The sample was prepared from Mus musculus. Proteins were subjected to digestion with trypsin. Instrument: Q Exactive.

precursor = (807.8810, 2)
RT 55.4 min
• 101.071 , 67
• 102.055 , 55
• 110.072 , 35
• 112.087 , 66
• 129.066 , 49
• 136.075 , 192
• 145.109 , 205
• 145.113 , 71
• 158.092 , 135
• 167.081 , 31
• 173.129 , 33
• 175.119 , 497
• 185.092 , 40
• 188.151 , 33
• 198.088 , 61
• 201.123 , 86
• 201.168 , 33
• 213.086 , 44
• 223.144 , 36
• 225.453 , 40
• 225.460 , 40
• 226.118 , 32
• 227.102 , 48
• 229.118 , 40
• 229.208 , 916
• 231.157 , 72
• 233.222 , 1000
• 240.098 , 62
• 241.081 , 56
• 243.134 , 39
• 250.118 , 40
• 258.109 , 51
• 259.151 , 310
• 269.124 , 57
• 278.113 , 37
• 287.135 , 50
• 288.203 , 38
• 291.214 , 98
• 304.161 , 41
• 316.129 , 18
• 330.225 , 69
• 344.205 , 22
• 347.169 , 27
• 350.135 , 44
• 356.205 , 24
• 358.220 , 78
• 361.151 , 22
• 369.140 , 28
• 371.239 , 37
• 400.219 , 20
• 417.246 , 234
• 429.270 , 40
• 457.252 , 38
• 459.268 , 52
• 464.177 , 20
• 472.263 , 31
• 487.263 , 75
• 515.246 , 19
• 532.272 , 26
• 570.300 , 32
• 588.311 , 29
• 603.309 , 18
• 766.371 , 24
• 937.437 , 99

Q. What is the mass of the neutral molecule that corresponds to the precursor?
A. 1613.747 Da. Working: subtract the proton mass 1.00728 from the m/z, then multiply by 2.

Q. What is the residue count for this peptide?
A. The peptide is 12 residues long.

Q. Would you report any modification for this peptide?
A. Yes. The peptide carries the following: an iTRAQ 4-plex tag on the N-terminus and oxidation on M5.

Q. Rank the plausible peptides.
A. [iTRAQ4plex]-NVETM[Oxidation]NYADIER - 0.99

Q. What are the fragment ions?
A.
  102.055 imm(E)
  112.087 imm(R-17)
  136.075 imm(Y)
  145.109 whole tag
  158.092 y(1)-17
  175.119 y(1)
  231.157 a(1)
  259.151 b(1)
  287.135 y(2)-17
  304.161 y(2)
  330.225 a(2)
  350.135 YAD internal
  358.220 b(2)
  400.219 y(3)-17
  417.246 y(3)
  459.268 a(3)
  464.177 NYAD internal
  487.263 b(3)
  515.246 y(4)-17
  532.272 y(4)
  570.300 b(4)-18
  588.311 b(4)
  603.309 y(5)
  766.371 y(6)

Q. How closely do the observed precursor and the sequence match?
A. The calculated value is m/z 807.8811, and the resulting error is -0.2 ppm.

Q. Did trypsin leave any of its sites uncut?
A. No site was missed.

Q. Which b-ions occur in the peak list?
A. b1, b2, b3 and b4.

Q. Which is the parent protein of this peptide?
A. Dihydrolipoyllysine-residue succinyltransferase component of 2-oxoglutarate dehydrogenase complex, mitochondrial (Dlst, Q9D2G2), residues 335 to 346.